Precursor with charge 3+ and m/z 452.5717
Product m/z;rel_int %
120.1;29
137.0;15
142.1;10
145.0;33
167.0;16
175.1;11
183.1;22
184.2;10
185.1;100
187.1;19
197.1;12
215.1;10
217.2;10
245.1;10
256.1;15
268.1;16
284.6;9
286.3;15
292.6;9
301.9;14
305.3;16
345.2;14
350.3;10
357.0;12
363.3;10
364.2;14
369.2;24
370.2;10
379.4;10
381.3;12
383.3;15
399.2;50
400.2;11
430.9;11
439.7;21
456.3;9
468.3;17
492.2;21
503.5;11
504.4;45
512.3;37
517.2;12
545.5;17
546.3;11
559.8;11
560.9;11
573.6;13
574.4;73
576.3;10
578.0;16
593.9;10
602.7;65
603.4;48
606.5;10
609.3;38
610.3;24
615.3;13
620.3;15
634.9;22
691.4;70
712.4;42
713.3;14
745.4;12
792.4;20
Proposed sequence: SGGM(+15.99)ER(+10.01)PFVLAR(+10.01), secure, 99%
Error: +0.2 ppm | Matched intensity: 30% | Backbone bonds with an ion: 10 of 11 | Source protein: Neutral alpha-glucosidase AB (GANAB, Q14697) | Protein's organism: Homo sapiens | Neutral mass: 1354.693 Da | Order taken from the database: G3-M4
Annotation: imm F = 120.1, b2 = 145.0, y1 = 185.1, y2 = 256.1, y6^2+ = 357.0, y3 = 369.2, y7^2+ = 439.7, y4 = 468.3, y8^2+ = 504.4, y10^2+ = 606.5, y5 = 615.3, y11^2+ = 634.9, y6 = 712.4, y6 isotope = 713.3

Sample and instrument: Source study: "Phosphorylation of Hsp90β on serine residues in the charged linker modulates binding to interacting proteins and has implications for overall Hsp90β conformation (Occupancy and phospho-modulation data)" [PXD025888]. Source organism: Homo sapiens. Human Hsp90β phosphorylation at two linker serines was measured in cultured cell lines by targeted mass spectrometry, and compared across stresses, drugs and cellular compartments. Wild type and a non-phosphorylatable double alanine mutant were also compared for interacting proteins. The instrument used was Orbitrap Fusion. Fragment masses are of low resolution, good to about 0.5 m/z.